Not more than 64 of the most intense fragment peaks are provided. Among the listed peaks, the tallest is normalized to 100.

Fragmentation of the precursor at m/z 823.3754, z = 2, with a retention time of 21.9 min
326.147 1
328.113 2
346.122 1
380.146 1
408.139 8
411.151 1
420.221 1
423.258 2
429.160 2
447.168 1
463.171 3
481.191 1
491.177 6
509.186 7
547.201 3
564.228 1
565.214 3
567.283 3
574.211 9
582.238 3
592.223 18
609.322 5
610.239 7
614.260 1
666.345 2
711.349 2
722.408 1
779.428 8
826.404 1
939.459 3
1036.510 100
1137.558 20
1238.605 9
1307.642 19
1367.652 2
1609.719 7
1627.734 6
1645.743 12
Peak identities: 328.11 internal-DET-H2O; 346.12 internal-DET; 380.15 a3+; 408.14 b3+; 423.26 y3+; 447.17 internal-DETT; 481.19 a4+; 491.18 b4-H2O+; 509.19 b4+; 582.24 a5+; 592.22 b5-H2O+; 609.32 y5+; 610.24 b5+; 614.26 internal-PC[Carbamidomethyl]GLGE; 722.41 y6+; 779.43 y7+; 939.46 y8+; 1036.51 y9+; 1137.56 y10+; 1238.61 y11+; 1367.65 y12+; 1645.74 prec+
Call: YDETTPC[Carbamidomethyl]GLGEYLK
Confidence in the match: confident, 99%
Modified residues: carbamidomethylation on C7; Chemical formula: C72H108N16O26S; Precursor error: +1.3 ppm; Explained intensity: 77%; Observed mass: 1644.736 Da; Termini: one end was not made by the enzyme; Residues the ladder does not order: Y1-D2, G10-E11, Y12-K14

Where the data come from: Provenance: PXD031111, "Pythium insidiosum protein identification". Sample species: Pythium sp. PV So7. Experimental condition: strain: Pi-S; material: cell-free culture filtrate; medium: Sabouraud dextrose broth; time: 7 days; treatment: 25 °C (ambient temperature). Proteins were proteolysed with trypsin. Instrument = Bruker Daltonics micrOTOF series.